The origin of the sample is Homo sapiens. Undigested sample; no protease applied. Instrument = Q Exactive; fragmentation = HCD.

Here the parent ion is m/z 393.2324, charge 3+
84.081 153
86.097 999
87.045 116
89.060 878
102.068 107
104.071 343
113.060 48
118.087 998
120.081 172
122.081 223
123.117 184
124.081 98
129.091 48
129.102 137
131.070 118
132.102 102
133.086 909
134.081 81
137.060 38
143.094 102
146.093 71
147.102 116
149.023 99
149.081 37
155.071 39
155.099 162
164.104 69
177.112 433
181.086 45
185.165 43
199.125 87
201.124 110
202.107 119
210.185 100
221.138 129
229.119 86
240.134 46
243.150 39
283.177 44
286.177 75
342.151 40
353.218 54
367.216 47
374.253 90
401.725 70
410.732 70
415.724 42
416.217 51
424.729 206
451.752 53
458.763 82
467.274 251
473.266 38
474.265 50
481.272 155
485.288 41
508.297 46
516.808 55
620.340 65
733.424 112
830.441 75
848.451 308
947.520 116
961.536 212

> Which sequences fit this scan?
KEKSFLDLVV (0.99)

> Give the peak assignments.
ion	m/z
imm. L/I	86.10
y1	118.09
b7	848.45
b8	961.54
b7(2+)	424.73
imm. F	120.08
b8(2+)	481.27
imm. K-NH3	84.08
b6	733.42
b7-H2O	830.44
b5	620.34
b7-NH3(2+)	416.22
b6(2+)	367.22
b2-H2O	240.13
b7-H2O(2+)	415.72

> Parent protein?
CASP8 and FADD-like apoptosis regulator (CFLAR, O15519), residues 127 to 136.

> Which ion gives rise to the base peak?
The ion imm. L/I gives the peak at m/z 86.097; it corresponds to the immonium ion of leucine or isoleucine.